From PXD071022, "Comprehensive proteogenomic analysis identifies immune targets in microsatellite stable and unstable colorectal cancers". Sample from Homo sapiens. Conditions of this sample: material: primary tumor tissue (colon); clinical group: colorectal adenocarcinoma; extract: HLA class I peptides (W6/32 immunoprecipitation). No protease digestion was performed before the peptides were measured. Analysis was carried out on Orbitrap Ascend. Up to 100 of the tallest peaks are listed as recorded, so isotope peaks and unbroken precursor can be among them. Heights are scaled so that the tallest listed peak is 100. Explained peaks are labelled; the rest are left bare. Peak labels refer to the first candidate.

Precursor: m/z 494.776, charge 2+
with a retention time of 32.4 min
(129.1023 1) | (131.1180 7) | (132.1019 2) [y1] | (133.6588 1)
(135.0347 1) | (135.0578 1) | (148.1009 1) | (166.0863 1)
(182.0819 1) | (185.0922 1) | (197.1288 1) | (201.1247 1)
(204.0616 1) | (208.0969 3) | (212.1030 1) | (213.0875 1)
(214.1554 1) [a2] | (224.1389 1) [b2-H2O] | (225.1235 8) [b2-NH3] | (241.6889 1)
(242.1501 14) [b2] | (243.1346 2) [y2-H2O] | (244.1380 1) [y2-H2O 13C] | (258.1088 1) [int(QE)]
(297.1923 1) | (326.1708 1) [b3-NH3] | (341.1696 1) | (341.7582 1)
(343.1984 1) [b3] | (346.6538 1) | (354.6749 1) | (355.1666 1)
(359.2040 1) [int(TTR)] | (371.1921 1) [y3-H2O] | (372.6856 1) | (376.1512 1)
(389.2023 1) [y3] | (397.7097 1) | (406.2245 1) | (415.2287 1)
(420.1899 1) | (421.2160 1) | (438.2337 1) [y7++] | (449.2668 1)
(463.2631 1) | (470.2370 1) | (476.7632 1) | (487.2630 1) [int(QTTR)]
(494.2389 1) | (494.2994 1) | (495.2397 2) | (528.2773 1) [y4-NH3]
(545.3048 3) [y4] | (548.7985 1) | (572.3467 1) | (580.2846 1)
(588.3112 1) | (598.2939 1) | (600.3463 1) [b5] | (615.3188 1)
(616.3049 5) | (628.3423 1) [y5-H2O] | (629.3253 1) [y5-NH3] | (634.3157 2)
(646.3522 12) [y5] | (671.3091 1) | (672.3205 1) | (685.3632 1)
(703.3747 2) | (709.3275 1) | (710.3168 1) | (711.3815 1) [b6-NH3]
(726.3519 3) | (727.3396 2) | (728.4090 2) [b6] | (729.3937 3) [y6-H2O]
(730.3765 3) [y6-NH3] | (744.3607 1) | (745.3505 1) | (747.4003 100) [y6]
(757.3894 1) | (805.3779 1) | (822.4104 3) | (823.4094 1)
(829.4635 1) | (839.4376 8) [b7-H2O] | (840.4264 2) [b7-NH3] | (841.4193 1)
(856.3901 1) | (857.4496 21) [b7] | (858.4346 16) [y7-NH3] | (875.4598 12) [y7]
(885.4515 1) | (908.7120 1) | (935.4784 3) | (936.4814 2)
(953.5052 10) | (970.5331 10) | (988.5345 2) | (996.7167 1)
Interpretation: LQTTRQEL
How sure: near certain, 99%
Chemical formula: C41H73N13O15
Protein: Pre-mRNA-processing factor 19 (PRPF19, Q9UMS4)
Residues: 96-103
Measured neutral mass: 987.537 Da